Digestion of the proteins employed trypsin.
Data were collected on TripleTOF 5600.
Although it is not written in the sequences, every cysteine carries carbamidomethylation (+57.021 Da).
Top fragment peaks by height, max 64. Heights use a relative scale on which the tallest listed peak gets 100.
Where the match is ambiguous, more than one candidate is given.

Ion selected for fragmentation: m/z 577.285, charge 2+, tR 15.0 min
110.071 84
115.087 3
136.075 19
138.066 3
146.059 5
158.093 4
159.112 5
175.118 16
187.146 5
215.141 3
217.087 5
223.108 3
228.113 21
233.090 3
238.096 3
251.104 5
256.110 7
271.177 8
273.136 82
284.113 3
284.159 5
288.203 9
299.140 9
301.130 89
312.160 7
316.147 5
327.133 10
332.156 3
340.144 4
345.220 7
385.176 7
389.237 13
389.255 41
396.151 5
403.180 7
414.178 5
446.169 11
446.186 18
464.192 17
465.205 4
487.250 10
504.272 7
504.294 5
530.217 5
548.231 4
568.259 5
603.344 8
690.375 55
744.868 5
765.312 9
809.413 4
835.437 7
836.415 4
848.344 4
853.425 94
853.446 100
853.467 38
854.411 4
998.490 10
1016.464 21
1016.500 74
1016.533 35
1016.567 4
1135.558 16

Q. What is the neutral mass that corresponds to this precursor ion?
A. The m/z less the proton mass (1.00728), all multiplied by 2, is 1152.555 Da.

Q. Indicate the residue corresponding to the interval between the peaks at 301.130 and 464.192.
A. gap=163.062; residue=tyrosine (Y); residue mass=163.063

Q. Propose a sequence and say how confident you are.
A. HYYSVDTIR (confident, 99%)

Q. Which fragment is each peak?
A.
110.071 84 immonium H
115.087 3 ?
136.075 19 immonium Y
138.066 3 ?
146.059 5 ?
158.093 4 y1-NH3
159.112 5 ?
175.118 16 y1
187.146 5 ?
215.141 3 ?
217.087 5 ?
223.108 3 internal YS-CO
228.113 21 ?
233.090 3 internal YS-H2O
238.096 3 ?
251.104 5 internal YS
256.110 7 ?
271.177 8 y2-NH3
273.136 82 a2
284.113 3 ?
284.159 5 ?
288.203 9 y2
299.140 9 internal YY-CO
301.130 89 b2
312.160 7 ?
316.147 5 internal VDT
327.133 10 internal YY
332.156 3 ?
340.144 4 ?
345.220 7 ?
385.176 7 ?
389.237 13 ?
389.255 41 y3
396.151 5 ?
403.180 7 internal SVDT
414.178 5 ?
446.169 11 ?
446.186 18 b3-H2O
464.192 17 b3
465.205 4 ?
487.250 10 y4-NH3
504.272 7 y4
504.294 5 ?
530.217 5 ?
548.231 4 ?
568.259 5 ?
603.344 8 y5
690.375 55 y6
744.868 5 ?
765.312 9 b6
809.413 4 ?
835.437 7 y7-H2O
836.415 4 y7-NH3
848.344 4 b7-H2O
853.425 94 ?
853.446 100 y7
853.467 38 ?
854.411 4 ?
998.490 10 y8-H2O
1016.464 21 ?
1016.500 74 y8
1016.533 35 ?
1016.567 4 ?
1135.558 16 ?

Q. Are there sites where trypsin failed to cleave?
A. None were missed.